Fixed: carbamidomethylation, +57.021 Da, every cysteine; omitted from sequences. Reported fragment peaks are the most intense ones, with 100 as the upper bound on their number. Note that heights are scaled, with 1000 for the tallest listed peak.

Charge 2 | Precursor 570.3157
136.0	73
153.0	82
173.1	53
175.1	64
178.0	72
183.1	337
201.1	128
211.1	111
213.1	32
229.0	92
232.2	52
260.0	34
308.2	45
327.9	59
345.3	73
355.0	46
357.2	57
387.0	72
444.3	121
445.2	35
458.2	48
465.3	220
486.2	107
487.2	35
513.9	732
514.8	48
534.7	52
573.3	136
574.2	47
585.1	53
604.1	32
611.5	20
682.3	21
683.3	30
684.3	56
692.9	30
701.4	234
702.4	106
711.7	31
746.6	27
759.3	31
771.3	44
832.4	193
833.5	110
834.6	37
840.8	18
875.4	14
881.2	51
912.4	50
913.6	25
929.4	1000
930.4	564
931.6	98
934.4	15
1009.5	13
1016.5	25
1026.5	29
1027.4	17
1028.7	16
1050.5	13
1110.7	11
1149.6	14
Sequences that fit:
1. LPPMQEVLGR	confident
Chemical formula: C50H86N14O14S; Calculated monoisotopic mass: 1138.6169 Da; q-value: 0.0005; Protein: Laminin alpha 4 (lama4, Q2TJF5); Location: 528-537; Protein's organism: Danio rerio; Measured neutral mass: 1138.617 Da; Order not shown by the fragments: none
Marked peaks: 175.1 y1, 183.1 a2, 211.1 b2, 232.2 y2, 308.2 b3, 345.3 y3, 444.3 y4, 445.2 y4+i, 465.3 y8^2, 513.9 y9^2, 573.3 y5, 574.2 y5+i, 683.3 y6-18, 684.3 y6-17, 701.4 y6, 702.4 y6+i, 832.4 y7, 833.5 y7+i, 912.4 y8-17, 929.4 y8, 930.4 y8+i, 1009.5 y9-17, 1026.5 y9, 1027.4 y9+i

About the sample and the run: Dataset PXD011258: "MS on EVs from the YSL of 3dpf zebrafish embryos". organism=Danio rerio. Protease: trypsin. Measured on LTQ Orbitrap (HCD). MS2 resolution: low (0.5 m/z tolerance).